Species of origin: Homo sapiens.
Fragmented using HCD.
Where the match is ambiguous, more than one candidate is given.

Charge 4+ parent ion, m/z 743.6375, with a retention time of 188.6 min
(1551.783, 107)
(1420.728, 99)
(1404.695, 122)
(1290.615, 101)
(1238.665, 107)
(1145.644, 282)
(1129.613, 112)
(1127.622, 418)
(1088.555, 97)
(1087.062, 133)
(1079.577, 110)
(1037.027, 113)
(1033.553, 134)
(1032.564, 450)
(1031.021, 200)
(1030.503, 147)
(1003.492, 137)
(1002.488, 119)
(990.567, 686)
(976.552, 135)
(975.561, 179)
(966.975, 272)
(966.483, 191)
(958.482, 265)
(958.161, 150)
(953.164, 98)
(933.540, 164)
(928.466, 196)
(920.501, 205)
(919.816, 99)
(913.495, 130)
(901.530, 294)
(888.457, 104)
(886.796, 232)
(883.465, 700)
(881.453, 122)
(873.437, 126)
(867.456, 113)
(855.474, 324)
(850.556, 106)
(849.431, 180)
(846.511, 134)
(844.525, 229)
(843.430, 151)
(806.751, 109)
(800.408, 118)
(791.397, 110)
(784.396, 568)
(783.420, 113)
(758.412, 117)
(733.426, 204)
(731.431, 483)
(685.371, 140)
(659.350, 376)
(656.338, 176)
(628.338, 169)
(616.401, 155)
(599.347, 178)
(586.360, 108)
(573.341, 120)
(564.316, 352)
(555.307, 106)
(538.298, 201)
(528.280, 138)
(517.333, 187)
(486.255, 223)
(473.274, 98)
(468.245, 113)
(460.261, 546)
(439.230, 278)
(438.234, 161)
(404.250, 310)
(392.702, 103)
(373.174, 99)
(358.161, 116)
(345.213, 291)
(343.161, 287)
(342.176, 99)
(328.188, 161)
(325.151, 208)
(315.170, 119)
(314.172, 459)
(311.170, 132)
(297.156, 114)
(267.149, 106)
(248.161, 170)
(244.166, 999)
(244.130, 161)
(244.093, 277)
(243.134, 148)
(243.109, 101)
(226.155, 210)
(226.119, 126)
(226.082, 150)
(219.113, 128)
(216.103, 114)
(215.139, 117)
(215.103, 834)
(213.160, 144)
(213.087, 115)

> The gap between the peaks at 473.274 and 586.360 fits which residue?
A gap of 113.086 fits leucine or isoleucine (L/I), residue mass 113.084.

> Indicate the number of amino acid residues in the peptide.
Residue count: 26.

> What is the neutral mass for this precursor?
From (m/z − 1.00728) × 4 we get 2970.521 Da.

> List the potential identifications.
1) VDVLEDKLKGEMMDLQHGSLFLQTPK (prob. 0.99)

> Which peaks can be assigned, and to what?
215.103 (b2), 226.155 (y2-18), 244.166 (y2), 297.156 (KGE-18 internal), 314.172 (b3), 315.170 (KGE internal), 328.188 (y3-17), 345.213 (y3), 358.161 (LED internal), 373.174 (EDK internal), 473.274 (y4), 486.255 (LEDK internal), 555.307 (y10-18^2+), 564.316 (y10^2+), 586.360 (y5), 628.338 (y11^2+), 733.426 (y6), 846.511 (y7), 873.437 (y15^2+), 886.796 (y23^3+), 919.816 (y24^3+), 933.540 (y8), 958.161 (y25^3+), 966.483 (y17^2+), 990.567 (y9), 1087.062 (y19^2+), 1127.622 (y10), 1238.665 (y11-17), 1404.695 (b25-17^2+)

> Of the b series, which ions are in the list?
b2 and b3.

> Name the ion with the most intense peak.
The signal at m/z 244.166 corresponds to y2, namely the last 2 residues (PK), charge 1+.